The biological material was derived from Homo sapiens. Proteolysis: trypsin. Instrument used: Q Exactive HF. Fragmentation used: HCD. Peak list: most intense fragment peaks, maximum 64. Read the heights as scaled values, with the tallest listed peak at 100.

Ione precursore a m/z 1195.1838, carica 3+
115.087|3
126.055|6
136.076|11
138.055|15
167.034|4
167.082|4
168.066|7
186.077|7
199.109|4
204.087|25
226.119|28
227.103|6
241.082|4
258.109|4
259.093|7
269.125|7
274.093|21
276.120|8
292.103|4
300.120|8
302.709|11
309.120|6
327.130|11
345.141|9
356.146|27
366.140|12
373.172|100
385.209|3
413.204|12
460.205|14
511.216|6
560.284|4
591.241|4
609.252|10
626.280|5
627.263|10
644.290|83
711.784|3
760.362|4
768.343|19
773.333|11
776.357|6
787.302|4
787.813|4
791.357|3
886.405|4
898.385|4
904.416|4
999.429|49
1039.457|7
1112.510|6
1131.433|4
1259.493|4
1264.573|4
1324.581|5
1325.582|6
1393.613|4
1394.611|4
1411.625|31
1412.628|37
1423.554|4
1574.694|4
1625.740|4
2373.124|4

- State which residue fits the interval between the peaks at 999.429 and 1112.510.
  The gap equals 113.081 and corresponds to leucine or isoleucine (L/I), which has a residue mass of 113.084.

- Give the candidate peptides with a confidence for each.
  ESQPS[Phospho]PPAQEAGYSTLAQSYPSDLPEEPSSPQE (98%)

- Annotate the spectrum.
  y2 276.12
y3 373.17
y4 460.21
y6 644.29
y7 773.33
y9 999.43
y10 1112.51
y13 1411.63
y14 1574.69
b3 345.14
b10 1131.43
b12 1259.49
y2-H2O 258.11
y2-NH3 259.09
y3-NH3 356.15
y6-H2O 626.28
y6-NH3 627.26
y13-H2O 1393.61
y13-NH3 1394.61
b3-H2O 327.13
b5-H3PO4 511.22
b8-H3PO4 776.36
b9-H3PO4 904.42
b13-H3PO4 1324.58
b16-H3PO4 1625.74
int PE-CO 199.11
int QP 226.12
int PE 227.10
int PSD 300.12
int PSDL 413.20
imm(Y) 136.08
b13-H3PO4 iso1 1325.58
y13 iso1 1412.63

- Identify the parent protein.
  Microtubule-associated protein 2 (MAP2, P11137), residues 625 to 657.

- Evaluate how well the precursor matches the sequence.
  The calculated m/z is 1195.1806, so the error is +2.7 ppm.